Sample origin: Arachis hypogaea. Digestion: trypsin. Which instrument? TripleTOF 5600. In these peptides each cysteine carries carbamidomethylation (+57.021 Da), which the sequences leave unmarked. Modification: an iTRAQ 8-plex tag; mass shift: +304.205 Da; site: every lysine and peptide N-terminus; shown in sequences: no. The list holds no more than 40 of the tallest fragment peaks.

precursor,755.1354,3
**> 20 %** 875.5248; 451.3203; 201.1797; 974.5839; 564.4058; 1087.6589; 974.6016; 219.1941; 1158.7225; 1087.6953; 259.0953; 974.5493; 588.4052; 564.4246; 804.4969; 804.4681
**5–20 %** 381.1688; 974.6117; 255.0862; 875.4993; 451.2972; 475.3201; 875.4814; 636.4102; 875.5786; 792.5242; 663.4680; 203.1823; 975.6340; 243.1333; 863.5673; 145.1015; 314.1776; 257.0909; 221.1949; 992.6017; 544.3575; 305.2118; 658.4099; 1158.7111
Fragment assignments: y1 +K (451.3203); y2 +L (564.4058); y3 +V (663.4680); y4 +E (792.5242); y5 +A (863.5673); y6 +E (992.6017); b2 +GL (475.3201); b3 +L (588.4052); b5 +SE (804.4681); b6 +A (875.5248); b7 +V (974.5839); b8 +L (1087.6589); b9 +A (1158.7111); y9-18^2 (636.4102); internal LE (243.1333); tag ion (305.2118)
Proposed sequence: GLLSEAVLALEAEVLK
Confidence: 99%
Other candidates: n/a
Modified residues: only the fixed ones; Monoisotopic mass: 2262.3660 Da; Precursor error: +8.1 ppm; Explained intensity: 47%; Bonds covered: 13 of 15; Observed mass: 2262.384 Da